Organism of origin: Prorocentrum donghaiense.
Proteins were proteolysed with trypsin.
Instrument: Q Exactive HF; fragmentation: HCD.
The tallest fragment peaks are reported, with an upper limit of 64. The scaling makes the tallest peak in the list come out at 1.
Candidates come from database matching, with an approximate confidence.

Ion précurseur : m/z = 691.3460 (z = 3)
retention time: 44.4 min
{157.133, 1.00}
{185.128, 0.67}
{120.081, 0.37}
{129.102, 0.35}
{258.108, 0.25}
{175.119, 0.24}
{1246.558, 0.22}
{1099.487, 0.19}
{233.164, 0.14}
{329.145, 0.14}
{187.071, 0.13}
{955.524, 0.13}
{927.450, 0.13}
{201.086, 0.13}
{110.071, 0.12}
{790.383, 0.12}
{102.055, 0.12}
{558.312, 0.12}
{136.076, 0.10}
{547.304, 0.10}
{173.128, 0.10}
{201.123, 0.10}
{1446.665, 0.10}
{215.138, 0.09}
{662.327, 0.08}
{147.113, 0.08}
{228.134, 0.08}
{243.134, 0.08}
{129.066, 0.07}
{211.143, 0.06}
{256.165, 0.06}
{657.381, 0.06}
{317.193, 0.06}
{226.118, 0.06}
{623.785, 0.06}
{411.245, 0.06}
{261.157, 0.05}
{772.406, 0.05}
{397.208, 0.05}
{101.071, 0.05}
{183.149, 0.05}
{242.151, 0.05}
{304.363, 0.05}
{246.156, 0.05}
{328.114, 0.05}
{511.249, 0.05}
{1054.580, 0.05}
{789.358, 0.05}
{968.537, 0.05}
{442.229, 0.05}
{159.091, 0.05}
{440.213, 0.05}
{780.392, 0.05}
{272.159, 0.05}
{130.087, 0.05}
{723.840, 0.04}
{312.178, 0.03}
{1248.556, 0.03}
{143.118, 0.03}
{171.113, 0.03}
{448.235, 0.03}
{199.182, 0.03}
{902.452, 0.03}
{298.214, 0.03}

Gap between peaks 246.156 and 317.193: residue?
The step is 71.037; alanine (A) has residue mass 71.037 and matches it.

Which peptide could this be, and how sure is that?
ALAGEALSIFGDHQDVMAAR (confidence 0.99)

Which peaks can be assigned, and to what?
101.071 (Q immonium) | 102.055 (E immonium) | 110.071 (H immonium) | 120.081 (F immonium) | 129.066 (int AG) | 157.133 (a(2)) | 173.128 (int LS-28) | 175.119 (y(1)) | 185.128 (b(2)) | 187.071 (int GE) | 201.086 (int EA) | 201.123 (int LS) | 233.164 (int IF-28) | 242.151 (int LAG) | 246.156 (y(2)) | 256.165 (b(3)) | 258.108 (int AGE) | 261.157 (int IF) | 272.159 (int ALS) | 317.193 (y(3)) | 329.145 (int AGEA) | 442.229 (b(5)) | 448.235 (y(4)) | 547.304 (y(5)) | 623.785 (y(11)(2+)) | 662.327 (y(6)) | 723.840 (y(13)(2+)) | 780.392 (y(14)(2+)) | 790.383 (y(7)) | 927.450 (y(8)) | 955.524 (b(10)-18) | 1099.487 (y(10)) | 1246.558 (y(11)) | 1446.665 (y(13))